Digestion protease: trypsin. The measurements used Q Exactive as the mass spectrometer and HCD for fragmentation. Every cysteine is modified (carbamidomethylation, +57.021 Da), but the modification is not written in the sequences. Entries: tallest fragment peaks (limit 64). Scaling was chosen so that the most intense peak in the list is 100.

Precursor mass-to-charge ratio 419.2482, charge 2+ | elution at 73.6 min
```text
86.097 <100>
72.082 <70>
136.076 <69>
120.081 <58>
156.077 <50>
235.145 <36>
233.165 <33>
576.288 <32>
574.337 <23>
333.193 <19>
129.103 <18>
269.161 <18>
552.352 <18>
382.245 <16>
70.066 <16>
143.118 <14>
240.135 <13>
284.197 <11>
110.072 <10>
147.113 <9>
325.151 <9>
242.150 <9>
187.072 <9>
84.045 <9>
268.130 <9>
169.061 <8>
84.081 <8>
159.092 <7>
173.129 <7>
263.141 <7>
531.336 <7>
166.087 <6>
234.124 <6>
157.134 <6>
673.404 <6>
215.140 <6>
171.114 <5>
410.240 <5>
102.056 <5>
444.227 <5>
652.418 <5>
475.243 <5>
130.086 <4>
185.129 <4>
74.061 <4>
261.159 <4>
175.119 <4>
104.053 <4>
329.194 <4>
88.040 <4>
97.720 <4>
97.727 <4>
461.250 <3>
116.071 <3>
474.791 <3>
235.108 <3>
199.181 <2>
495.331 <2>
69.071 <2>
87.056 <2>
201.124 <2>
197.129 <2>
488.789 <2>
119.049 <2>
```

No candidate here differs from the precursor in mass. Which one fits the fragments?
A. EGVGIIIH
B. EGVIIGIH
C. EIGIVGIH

A
The b and y ions that match come to 6 for A, 4 for B and 2 for C.

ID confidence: 0.99
Annotated peaks: 86.097 (immonium L/I), 72.082 (immonium V), 156.077 (y1), 269.161 (y2), 552.352 (y5), 382.245 (y3), 284.197 (int. GII), 110.072 (immonium H), 325.151 (b4-H2O), 187.072 (b2), 84.045 (immonium E-H2O), 268.130 (b3-H2O), 169.061 (b2-H2O), 410.240 (precursor-H2O(2+)), 102.056 (a1), 495.331 (y4)